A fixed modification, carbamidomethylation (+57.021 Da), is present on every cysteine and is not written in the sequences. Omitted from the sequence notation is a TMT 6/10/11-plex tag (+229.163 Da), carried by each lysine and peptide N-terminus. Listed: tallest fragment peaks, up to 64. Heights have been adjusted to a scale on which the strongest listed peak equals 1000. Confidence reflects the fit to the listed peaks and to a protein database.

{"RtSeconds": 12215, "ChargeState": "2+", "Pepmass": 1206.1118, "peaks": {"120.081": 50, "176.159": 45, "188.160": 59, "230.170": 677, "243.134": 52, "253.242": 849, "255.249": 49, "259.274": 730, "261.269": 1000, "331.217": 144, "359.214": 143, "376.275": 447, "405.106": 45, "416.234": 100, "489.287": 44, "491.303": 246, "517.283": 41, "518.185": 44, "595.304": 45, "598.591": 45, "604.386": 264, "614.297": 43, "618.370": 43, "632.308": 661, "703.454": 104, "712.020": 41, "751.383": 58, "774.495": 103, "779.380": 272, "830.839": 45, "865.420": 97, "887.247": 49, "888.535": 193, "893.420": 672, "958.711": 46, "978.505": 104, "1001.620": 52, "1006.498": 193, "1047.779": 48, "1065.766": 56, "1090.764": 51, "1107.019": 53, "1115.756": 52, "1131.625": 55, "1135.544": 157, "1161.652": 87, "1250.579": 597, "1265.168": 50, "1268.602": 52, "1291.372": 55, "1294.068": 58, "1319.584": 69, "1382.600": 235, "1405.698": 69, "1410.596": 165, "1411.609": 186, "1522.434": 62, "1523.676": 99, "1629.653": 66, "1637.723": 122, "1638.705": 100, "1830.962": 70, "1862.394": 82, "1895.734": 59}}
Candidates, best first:
- EGTDFNLEDCINAVIDK, 99%
PTMs: only the fixed ones
Molecular formula: C98[13C]8H169N23[15N]2O36S
Calculated monoisotopic mass: 2410.2092 Da
Mass error: -0.1 ppm
Cleavages seen: 16 of 16
Protein: Uncharacterized protein (AM593_04984, A0A3R5Q1G5)
Residues: 51-67
Precursor neutral mass: 2410.209 Da
Residues whose order the peaks leave open: none
Peak identities: imm(F) = 120.081 | intact tag = 230.170 | LE internal = 243.134 | a1 = 331.217 | b1 = 359.214 | y1 = 376.275 | EDC internal = 405.106 | b2 = 416.234 | a3 = 489.287 | y2 = 491.303 | b3 = 517.283 | y3 = 604.386 | b4-H2O = 614.297 | b4 = 632.308 | y4 = 703.454 | y11-NH3^2 = 751.383 | y5 = 774.495 | b5 = 779.380 | a6 = 865.420 | y6 = 888.535 | b6 = 893.420 | a7 = 978.505 | y7 = 1001.620 | b7 = 1006.498 | b8 = 1135.544 | y8 = 1161.652 | b9 = 1250.579 | a10 = 1382.600 | y10 = 1405.698 | b10 = 1410.596 | b10 isotope = 1411.609 | b11 = 1523.676 | b12 = 1637.723

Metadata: Species of origin: Mytilus galloprovincialis. The sample: run type: fraction series; material: gills; mixed conditions: control, solvent control (acetone) and TDCPP 10 µg/L at 7 and 28 days; extract: high pH reversed-phase peptide fraction; fraction: fraction 5. Enzyme used for proteolysis: trypsin. Instrument = LTQ Orbitrap Elite.